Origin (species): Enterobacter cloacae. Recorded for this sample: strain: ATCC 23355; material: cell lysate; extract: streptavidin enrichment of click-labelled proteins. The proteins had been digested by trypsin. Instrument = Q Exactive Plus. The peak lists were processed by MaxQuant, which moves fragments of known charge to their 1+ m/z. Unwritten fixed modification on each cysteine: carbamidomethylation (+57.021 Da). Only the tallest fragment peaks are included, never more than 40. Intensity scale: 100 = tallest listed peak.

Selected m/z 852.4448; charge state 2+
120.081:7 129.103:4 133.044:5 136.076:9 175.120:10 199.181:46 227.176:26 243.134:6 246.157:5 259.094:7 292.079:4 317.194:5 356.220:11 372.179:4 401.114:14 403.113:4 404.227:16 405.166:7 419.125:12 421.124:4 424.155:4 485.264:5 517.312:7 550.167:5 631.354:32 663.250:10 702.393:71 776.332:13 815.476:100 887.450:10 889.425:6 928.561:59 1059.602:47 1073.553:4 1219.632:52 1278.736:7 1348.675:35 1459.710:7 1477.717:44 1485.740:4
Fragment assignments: y1 +R (175.12), y2 +A (246.16), y3 +A (317.19), y4 +S (404.23), y5 +I (517.31), y6 +N (631.35), y7 +A (702.39), y8 +L (815.48), y9 +I (928.56), y10 +M (1059.60), y11 +C (1219.63), y12 +E (1348.68), y13 +E (1477.72), b2 +LI (227.18), b3 +E (356.22), b4 +E (485.26), b6 +CM (776.33), b7 +I (889.43), y13-H2O (1459.71), a2 (199.18), int. IE (243.13), int. EE (259.09), int. CM (292.08), int. IEE (372.18), int. EEC-H2O (401.11), int. ECM-H2O (403.11), int. CMI (405.17), int. EEC (419.13), int. ECM (421.12), int. EECM (550.17), imm. C(cam) (133.04)
Leading candidate: LIEECMILANISAAR
Reliability: very high
Could also be: none
Molecular formula: C72H126N20O23S2
Precursor error: +0.3 ppm
Cleavages seen: 13 of 14
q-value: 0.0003
Measured neutral mass: 1702.875 Da